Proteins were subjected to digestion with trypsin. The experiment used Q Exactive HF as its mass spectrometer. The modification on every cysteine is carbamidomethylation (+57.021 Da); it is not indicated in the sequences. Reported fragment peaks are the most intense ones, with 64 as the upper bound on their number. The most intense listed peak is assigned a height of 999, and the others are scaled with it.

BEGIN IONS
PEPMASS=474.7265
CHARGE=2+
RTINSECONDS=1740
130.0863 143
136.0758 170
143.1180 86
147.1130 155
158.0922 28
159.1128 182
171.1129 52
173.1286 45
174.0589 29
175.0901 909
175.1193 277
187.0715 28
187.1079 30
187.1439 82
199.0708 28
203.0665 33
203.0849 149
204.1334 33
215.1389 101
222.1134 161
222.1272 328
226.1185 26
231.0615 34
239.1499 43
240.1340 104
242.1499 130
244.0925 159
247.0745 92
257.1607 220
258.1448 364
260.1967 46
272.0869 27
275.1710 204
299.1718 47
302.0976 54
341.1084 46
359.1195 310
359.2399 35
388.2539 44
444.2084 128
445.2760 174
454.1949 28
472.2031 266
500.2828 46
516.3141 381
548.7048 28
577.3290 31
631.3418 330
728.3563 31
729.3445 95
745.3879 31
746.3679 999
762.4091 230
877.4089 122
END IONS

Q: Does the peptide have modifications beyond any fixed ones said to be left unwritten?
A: No, nothing to report.

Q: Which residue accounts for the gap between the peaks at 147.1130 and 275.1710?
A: Delta = 128.0580; match: glutamine (Q) (residue mass 128.0586).

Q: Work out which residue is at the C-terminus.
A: Lysine [K].

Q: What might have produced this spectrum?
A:
- AMDDAGLQK (confidence 99%)

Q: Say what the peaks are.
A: y1-NH3 at 130.0863, int GL-CO at 143.1180, y1 at 147.1130, int GL at 171.1129, a2 at 175.0901, int DA at 187.0715, int DD-CO at 203.0665, b2 at 203.0849, int DD at 231.0615, int LQ at 242.1499, int DAG at 244.0925, int MD at 247.0745, y2-H2O at 257.1607, y2-NH3 at 258.1448, y2 at 275.1710, int GLQ at 299.1718, int DDA at 302.0976, int DDAG at 359.1195, y3 at 388.2539, y4 at 445.2760, y5 at 516.3141, y6 at 631.3418, y7-H2O at 728.3563, y7-NH3 at 729.3445, y7 at 746.3679, y8 at 877.4089

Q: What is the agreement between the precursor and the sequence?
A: The computed m/z is 474.7264; the error is therefore +0.2 ppm.

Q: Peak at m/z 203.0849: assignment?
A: m/z 203.0849 is due to b2, that is, the first 2 residues (AM), charge 1+.